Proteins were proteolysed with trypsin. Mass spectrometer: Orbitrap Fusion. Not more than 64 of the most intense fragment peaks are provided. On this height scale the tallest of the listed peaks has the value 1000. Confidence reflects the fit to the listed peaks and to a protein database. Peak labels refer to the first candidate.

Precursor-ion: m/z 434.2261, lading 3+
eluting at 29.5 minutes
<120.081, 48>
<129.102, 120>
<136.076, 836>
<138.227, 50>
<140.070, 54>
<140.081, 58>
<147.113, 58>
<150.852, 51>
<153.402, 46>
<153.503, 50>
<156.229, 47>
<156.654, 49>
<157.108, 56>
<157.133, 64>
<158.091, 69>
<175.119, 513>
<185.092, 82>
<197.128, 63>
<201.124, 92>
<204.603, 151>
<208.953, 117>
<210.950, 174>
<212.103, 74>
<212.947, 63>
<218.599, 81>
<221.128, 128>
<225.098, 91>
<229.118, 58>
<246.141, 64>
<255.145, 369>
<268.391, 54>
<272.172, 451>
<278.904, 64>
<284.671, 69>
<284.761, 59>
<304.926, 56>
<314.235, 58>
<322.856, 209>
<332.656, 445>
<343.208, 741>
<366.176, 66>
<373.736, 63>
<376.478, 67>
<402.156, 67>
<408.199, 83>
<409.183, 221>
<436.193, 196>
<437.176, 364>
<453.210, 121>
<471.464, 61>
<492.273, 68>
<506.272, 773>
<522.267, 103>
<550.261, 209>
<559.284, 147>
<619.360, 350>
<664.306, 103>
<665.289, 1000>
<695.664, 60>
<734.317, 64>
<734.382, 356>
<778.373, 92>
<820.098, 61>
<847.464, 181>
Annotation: y1 = 175.119 | y2 = 272.172 | y3 = 343.208 | y4 = 506.272 | y5 = 619.360 | y6 = 734.382 | y7 = 847.464 | y1-H2O = 157.108 | y1-NH3 = 158.091 | y2-NH3 = 255.145 | b2-H2O = 212.103 | b4-H2O = 436.193 | b4-NH3 = 437.176 | b4-H2O++ = 218.599 | b5-NH3 = 550.261 | b6-H2O = 664.306 | b6-NH3 = 665.289 | b6-H2O++ = 332.656 | b7-NH3 = 778.373 | int. LD-CO = 201.124 | int. SH = 225.098 | int. LD = 229.118 | int. HLD = 366.176 | int. SHLD = 453.210 | Imm-Y = 136.076
Candidates:
- QTSHLDLYAPR | secure, 99%
Monoisotopic mass: 1299.6571 Da
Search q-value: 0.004
Stretches of unproven order: Q1-H4